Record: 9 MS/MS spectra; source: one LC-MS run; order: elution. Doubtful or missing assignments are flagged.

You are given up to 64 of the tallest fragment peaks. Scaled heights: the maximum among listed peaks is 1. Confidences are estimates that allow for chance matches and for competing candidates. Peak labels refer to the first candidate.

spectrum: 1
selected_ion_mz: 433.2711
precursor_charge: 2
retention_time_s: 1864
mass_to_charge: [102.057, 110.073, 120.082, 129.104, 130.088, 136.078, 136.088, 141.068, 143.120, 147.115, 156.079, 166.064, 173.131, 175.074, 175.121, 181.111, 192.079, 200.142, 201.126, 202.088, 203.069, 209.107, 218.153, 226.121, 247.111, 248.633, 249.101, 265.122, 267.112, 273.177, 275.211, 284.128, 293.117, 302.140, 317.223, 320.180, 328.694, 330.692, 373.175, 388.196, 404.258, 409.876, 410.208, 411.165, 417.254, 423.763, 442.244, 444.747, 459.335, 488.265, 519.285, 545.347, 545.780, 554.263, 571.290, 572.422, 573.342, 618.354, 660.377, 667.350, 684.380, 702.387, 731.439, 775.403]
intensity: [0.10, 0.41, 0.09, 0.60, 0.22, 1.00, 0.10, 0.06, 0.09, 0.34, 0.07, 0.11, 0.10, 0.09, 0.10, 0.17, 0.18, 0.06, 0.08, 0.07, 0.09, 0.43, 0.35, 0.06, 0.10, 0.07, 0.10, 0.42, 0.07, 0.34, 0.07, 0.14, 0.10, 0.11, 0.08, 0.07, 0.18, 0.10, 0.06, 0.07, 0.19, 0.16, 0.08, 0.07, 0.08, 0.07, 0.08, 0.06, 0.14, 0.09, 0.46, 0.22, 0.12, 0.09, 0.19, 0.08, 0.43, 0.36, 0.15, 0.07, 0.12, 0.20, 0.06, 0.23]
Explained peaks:
147.115 y1 +K
275.211 y2 +K
459.335 y4 +AL
572.422 y5 +I
293.117 b2 +EY
129.104 y1-H2O
130.088 y1-NH3
388.196 b3-H2O
102.057 a1
265.122 a2
423.763 parent-H2O^2
136.078 Y immonium
Candidate sequences:
* EYIALKK via the M+1 peak (prob. 0.50)

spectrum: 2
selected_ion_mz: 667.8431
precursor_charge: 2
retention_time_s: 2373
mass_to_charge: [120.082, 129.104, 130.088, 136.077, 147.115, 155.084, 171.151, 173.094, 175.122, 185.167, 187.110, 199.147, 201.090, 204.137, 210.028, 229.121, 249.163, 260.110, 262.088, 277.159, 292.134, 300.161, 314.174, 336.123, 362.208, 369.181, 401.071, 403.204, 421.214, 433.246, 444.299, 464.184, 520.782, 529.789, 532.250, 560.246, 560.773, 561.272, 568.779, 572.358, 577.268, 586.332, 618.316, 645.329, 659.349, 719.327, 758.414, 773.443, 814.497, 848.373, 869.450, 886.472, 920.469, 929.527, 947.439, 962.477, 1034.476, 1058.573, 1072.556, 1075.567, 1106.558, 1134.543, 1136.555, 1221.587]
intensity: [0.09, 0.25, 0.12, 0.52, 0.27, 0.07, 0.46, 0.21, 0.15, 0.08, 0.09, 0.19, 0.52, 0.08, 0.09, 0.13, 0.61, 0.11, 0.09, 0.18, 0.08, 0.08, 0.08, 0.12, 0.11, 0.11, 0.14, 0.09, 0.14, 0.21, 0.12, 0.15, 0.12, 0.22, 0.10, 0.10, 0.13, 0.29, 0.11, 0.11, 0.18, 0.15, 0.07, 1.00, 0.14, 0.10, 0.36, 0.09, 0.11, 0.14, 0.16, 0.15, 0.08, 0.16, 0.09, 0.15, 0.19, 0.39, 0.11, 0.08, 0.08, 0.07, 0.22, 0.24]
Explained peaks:
147.115 y1 +K
362.208 y3 +SQ
433.246 y4 +A
645.329 y6 +PD
758.414 y7 +L
886.472 y8 +Q
1106.558 y10 +GY
1221.587 y11 +N(+0.98)
229.121 b2 +IN(+0.98)
577.268 b5 +GYQ
129.104 y1-H2O
130.088 y1-NH3
869.450 y8-NH3
560.246 b5-NH3
336.123 internal N(+0.98)GY
464.184 internal N(+0.98)GYQ
136.077 Y immonium
Candidate sequences:
* IN(+0.98)GYQLPDASQK (prob. 0.99)

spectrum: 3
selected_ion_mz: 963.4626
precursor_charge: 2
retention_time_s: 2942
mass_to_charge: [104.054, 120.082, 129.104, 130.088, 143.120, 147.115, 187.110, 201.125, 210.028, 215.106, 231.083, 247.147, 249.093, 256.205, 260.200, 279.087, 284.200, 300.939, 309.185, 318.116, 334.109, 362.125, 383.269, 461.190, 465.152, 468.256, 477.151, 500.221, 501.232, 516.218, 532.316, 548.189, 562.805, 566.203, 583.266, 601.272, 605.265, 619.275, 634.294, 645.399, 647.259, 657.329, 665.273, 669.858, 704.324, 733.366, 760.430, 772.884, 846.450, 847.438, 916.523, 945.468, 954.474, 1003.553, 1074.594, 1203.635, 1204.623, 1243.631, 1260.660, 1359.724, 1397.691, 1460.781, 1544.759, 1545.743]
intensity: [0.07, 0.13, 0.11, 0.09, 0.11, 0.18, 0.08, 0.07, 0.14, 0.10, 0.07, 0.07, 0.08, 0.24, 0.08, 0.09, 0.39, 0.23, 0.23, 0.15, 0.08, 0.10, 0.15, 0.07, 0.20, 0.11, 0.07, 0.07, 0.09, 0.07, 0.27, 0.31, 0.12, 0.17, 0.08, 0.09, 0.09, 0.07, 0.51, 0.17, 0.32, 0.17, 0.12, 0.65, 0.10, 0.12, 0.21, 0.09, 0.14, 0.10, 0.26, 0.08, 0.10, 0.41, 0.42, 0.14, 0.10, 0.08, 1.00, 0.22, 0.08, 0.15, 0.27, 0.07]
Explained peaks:
147.115 y1 +K
260.200 y2 +I
532.316 y5 +SNA
645.399 y6 +I
760.430 y7 +D
916.523 y9 +GV
1003.553 y10 +S
1074.594 y11 +A
1203.635 y12 +E
1260.660 y13 +G
1359.724 y14 +V
1460.781 y15 +T
318.116 b3 +ADM
465.152 b4 +M(+15.99)
566.203 b5 +T
665.273 b6 +V
129.104 y1-H2O
130.088 y1-NH3
1243.631 y13-NH3
548.189 b5-H2O
601.272 b6-CH4SO
647.259 b6-H2O
187.110 internal VD-CO
201.125 internal TV
215.106 internal VD
231.083 internal M(+15.99)T-H2O
249.093 internal M(+15.99)T
279.087 internal MM(+15.99)
104.054 M immonium
Candidate sequences:
* ADMM(+15.99)TVGEASGVDISNAIK via the M+1 peak (prob. 0.85)
* ADM(+15.99)MTVGEASGVDISNAIK via the M+1 peak (prob. 0.15)
The fragments leave the site open.

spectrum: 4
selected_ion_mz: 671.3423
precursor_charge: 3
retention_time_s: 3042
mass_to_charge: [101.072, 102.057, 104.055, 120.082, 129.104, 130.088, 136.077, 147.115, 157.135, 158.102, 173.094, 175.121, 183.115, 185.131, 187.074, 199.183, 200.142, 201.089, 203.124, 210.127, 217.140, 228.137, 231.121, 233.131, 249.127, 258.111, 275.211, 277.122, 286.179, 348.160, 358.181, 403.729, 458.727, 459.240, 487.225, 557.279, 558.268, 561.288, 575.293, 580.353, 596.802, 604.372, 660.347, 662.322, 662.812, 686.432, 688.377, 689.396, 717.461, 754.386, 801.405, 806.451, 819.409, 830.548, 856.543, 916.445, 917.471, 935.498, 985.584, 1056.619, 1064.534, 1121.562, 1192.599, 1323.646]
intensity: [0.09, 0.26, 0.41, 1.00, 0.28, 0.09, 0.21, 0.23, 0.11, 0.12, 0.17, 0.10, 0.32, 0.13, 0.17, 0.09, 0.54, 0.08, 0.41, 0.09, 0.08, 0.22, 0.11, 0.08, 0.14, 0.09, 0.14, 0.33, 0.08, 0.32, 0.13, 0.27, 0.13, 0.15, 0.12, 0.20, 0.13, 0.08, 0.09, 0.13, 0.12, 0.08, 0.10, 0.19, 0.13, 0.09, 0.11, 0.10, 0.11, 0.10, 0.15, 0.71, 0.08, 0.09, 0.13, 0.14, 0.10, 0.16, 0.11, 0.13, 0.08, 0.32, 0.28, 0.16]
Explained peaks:
147.115 y1 +K
275.211 y2 +K
580.353 y5 +SFA
806.451 y7 +PE
403.729 y7^2
935.498 y8 +E
1064.534 y9 +E
1121.562 y10 +G
561.288 y10^2
1192.599 y11 +A
596.802 y11^2
1323.646 y12 +M
662.322 y12^2
754.386 y14^2 +AI
228.137 b2 +QV
575.293 b5 +FEA
688.377 b6 +I
819.409 b7 +M
129.104 y1-H2O
130.088 y1-NH3
210.127 b2-H2O
358.181 b3-NH3
487.225 b4-NH3
557.279 b5-H2O
558.268 b5-NH3
801.405 b7-H2O
101.072 a1
200.142 a2
157.135 internal AI-CO
173.094 internal EA-CO
185.131 internal AI
187.074 internal GE
201.089 internal EA
249.127 internal FE-CO
258.111 internal AGE
277.122 internal FE
348.160 internal FEA
660.347 internal PESFAK
102.057 E immonium
104.055 M immonium
120.082 F immonium
Candidate sequences:
* QVFEAIMAGEEPESFAKK via the M+1 peak (prob. 0.99)

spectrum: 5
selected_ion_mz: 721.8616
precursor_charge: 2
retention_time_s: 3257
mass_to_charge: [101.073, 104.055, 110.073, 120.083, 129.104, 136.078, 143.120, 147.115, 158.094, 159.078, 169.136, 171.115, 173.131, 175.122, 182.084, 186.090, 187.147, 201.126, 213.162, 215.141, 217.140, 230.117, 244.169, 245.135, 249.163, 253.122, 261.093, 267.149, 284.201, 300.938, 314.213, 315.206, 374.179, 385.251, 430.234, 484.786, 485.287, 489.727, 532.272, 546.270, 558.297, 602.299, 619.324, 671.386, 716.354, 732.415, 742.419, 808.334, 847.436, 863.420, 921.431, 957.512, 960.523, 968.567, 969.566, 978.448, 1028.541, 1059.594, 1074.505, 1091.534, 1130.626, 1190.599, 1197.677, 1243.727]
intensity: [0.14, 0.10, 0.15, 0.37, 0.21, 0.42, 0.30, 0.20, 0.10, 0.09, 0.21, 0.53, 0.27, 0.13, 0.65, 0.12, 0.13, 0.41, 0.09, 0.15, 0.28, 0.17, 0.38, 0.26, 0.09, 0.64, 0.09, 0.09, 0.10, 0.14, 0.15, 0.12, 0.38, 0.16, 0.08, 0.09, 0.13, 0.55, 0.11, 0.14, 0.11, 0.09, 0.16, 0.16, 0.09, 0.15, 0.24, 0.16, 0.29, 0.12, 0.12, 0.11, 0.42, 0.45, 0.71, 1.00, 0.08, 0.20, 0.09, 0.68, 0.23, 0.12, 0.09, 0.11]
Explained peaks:
182.084 y1 +Y
253.122 y2 +A
171.115 b2 +VA
602.299 b6
716.354 b7 +N
863.420 b8 +F
978.448 b9 +D
489.727 b9^2
1091.534 b10 +I
546.270 b10^2
1190.599 b11 +V
1074.505 b10-NH3
143.120 a2
284.201 internal IVA
104.055 M immonium
120.083 F immonium
136.078 Y immonium
Candidate sequences:
* VAGDKMNFDIVAY (prob. 0.99)

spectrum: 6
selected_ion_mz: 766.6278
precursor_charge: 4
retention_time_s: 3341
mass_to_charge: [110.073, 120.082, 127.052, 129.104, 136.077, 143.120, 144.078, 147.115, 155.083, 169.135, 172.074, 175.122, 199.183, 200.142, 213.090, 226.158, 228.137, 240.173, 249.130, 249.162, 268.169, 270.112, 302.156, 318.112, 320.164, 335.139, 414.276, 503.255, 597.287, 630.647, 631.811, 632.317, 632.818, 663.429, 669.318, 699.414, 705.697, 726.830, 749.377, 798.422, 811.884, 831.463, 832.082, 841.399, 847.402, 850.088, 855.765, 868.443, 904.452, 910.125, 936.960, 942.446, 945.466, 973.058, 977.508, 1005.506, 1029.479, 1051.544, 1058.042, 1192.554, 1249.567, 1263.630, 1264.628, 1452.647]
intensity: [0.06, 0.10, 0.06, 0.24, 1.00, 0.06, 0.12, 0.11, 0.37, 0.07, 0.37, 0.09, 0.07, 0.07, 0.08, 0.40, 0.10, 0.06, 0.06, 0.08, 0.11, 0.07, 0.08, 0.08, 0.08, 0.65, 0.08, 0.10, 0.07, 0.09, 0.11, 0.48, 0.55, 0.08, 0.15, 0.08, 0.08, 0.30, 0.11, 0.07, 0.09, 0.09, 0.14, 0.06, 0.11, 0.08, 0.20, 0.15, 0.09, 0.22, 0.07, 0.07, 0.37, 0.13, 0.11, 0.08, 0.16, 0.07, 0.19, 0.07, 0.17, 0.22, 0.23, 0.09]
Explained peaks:
175.122 y1 +R
868.443 y7
1005.506 y8 +H
503.255 y8^2
597.287 y10^2 +GM
669.318 y12^2 +GS
1452.647 y13 +N(+0.98)
726.830 y13^2
811.884 y15^2 +GI
847.402 y16^2 +A
945.466 y18^2 +PV
630.647 y18^3
1058.042 y20^2 +PK
705.697 y20^3
832.082 y23^3 +TFM
855.765 y24^3 +A
910.125 y25^3 +Y
172.074 b2 +NG
335.139 b3 +Y
749.377 b14^2
1029.479 b20^2
936.960 y18-NH3^2
318.112 b3-NH3
144.078 a2
226.158 internal PK
228.137 internal VAG
268.169 internal PVA
302.156 internal ATF-H2O
320.164 internal ATF
110.073 H immonium
120.082 F immonium
136.077 Y immonium
Candidate sequences:
* NGYYATFMPKPVAGIN(+0.98)GSGMHTNMSLFR via the M+1 peak (prob. 0.90)

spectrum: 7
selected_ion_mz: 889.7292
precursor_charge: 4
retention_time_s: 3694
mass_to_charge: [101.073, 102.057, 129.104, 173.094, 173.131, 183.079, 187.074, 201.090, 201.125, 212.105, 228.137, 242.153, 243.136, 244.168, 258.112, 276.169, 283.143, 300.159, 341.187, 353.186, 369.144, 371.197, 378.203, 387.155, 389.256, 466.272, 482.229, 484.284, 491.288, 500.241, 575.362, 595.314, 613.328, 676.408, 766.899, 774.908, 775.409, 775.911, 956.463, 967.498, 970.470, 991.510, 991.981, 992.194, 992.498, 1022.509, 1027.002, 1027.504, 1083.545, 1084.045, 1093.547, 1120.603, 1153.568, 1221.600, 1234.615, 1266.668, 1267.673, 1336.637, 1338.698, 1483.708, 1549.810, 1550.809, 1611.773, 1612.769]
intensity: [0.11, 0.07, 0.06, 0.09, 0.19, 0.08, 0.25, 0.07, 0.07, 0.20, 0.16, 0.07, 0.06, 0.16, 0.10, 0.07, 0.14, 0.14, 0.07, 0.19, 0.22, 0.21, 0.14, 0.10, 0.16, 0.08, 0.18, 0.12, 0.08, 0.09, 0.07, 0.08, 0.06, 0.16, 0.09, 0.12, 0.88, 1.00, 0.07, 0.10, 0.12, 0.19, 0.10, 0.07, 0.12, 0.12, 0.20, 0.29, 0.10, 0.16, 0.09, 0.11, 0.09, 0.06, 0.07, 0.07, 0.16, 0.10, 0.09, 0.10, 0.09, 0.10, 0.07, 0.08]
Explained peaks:
967.498 y8
1153.568 y10 +GE
1266.668 y11 +I
970.470 y17^2
1027.002 y18^2 +L
1083.545 y19^2 +I
991.510 y28^3
243.136 b2 +EL
371.197 b3 +Q
484.284 b4 +L
129.104 y1-H2O
201.125 y2-NH3
353.186 b3-H2O
466.272 b4-H2O
102.057 a1
101.073 Q immonium
1027.504 y18^2 M+1
1084.045 y19^2 M+1
1267.673 y11 M+1
Candidate sequences:
* ELQLVGAPDKPGALILPENFGEIGEPFDFDKAK via the M+1 peak (prob. 0.90)

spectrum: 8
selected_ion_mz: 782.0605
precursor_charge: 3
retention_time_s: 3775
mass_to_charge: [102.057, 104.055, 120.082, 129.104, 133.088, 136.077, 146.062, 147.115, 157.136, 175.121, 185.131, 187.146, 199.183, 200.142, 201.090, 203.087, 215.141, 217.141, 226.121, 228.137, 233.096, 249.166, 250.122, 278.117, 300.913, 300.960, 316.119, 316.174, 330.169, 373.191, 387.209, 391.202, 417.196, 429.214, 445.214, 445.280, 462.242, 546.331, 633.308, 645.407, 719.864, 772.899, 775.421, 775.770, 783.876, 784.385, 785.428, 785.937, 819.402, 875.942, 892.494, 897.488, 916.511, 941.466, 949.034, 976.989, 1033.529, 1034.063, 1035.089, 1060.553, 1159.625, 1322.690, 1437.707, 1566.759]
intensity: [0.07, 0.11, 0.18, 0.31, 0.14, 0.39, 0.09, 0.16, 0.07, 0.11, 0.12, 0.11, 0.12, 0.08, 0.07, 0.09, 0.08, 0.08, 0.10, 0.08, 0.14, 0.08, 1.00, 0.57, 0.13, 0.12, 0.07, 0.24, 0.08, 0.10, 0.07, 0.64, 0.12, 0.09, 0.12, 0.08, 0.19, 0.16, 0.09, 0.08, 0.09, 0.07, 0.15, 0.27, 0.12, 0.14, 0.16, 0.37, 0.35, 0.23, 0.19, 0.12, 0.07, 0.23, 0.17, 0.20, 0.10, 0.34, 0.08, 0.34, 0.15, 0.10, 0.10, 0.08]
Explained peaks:
147.115 y1 +K
445.280 y4 +ANL
546.331 y5 +T
645.407 y6 +V
897.488 y8 +DH
1060.553 y9 +Y
1159.625 y10 +V
1322.690 y11 +Y
1437.707 y12 +D
1566.759 y13 +E
783.876 y13^2
819.402 y14^2 +A
875.942 y15^2 +L
941.466 y16^2 +M
976.989 y17^2 +A
1033.529 y18^2 +L
278.117 b2 +NY
391.202 b3 +L
462.242 b4 +A
129.104 y1-H2O
373.191 b3-H2O
445.214 b4-NH3
250.122 a2
157.136 internal LA-CO
185.131 internal LA
200.142 internal NL-CO
201.090 internal AE
203.087 internal AM
228.137 internal NL
316.119 internal AED
316.174 internal LAM
387.209 internal AMLA
102.057 E immonium
104.055 M immonium
136.077 Y immonium
784.385 y13^2 M+1
Candidate sequences:
* NYLAMLAEDYVYDHVTANLK via the M+1 peak (prob. 0.99)

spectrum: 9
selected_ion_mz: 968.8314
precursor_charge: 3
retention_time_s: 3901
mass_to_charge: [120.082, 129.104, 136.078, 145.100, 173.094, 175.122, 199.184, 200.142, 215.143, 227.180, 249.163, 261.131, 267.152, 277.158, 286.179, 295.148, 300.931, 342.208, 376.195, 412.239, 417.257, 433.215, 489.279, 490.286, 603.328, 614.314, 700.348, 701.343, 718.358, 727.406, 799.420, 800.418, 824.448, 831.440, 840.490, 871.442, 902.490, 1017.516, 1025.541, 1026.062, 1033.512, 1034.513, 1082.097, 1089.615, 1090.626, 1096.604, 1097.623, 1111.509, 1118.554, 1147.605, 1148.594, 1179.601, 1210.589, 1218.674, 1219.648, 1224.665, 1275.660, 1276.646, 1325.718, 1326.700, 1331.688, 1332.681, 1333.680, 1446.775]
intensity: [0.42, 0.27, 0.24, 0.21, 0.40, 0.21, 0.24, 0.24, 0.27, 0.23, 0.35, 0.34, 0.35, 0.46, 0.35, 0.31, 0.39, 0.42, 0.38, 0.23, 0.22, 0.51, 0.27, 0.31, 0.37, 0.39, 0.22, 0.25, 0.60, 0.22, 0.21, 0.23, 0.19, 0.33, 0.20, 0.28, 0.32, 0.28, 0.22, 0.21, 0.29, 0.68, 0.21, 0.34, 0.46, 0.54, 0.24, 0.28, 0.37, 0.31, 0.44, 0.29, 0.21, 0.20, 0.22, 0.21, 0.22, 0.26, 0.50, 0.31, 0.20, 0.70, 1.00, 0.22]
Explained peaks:
412.239 y4
614.314 y6 +MA
727.406 y7 +I
840.490 y8 +L
1096.604 y11 +GAQ
1224.665 y12 +Q
1325.718 y13 +T
173.094 b2 +TA
286.179 b3 +I
433.215 b4 +M(+15.99)
129.104 y1-H2O
200.142 y2-H2O
145.100 a2
Candidate sequences:
* TAIM(+15.99)IDDMIDTAGTITQGAQLIMAHGAK via the M+1 peak (prob. 0.85)

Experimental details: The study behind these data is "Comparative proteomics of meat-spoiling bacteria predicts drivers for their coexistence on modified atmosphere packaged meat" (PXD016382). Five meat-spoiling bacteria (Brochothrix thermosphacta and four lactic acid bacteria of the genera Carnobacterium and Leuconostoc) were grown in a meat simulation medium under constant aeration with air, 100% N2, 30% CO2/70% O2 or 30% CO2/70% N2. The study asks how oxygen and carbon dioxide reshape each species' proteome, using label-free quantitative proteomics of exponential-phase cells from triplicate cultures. Sample details: material: bacterial cells; medium: meat simulation medium; time: exponential growth phase. enzyme=trypsin. Instrument and fragmentation method: Q Exactive HF-X, HCD.